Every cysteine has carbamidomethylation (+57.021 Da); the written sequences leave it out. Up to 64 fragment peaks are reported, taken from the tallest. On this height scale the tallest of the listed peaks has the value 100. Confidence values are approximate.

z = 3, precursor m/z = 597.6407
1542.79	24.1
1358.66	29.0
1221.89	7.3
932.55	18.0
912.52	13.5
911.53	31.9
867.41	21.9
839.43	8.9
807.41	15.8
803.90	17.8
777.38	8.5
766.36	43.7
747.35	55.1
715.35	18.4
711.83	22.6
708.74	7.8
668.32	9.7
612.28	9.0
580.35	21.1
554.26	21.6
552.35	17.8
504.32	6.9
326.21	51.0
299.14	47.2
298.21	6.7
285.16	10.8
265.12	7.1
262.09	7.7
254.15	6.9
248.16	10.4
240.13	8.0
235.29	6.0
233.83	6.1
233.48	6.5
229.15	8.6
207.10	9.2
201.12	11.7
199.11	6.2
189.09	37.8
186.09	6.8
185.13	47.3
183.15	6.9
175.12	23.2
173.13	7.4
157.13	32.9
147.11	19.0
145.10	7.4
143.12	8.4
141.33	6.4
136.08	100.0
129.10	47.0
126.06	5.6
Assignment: IAIASLDGTEVGGREM[Oxidation]R
P(correct): 0.90
Other candidates: none
Modified residues: oxidation on M16
Precursor mass error: +0.6 ppm
Matched intensity: 31%
Order not shown by the fragments: I1-A2, L6-D7, G8-M16
Peak assignments: a2 = 157.13, y1 = 175.12, b2 = 185.13, b3 = 298.21, y10 2+ = 554.26, y12 2+ = 668.32, y13 2+ = 711.83, y14-CH4SO 2+ = 715.35, y14 2+ = 747.35, y15 2+ = 803.90, y13-CH4SO = 1358.66, y15-CH4SO = 1542.79

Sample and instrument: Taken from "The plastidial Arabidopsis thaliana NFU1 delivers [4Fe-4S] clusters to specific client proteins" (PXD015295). Species: Arabidopsis thaliana. Digestion of the proteins employed trypsin. Note that the instrument was Q Exactive. Note that fragments of known charge are reported as if singly charged.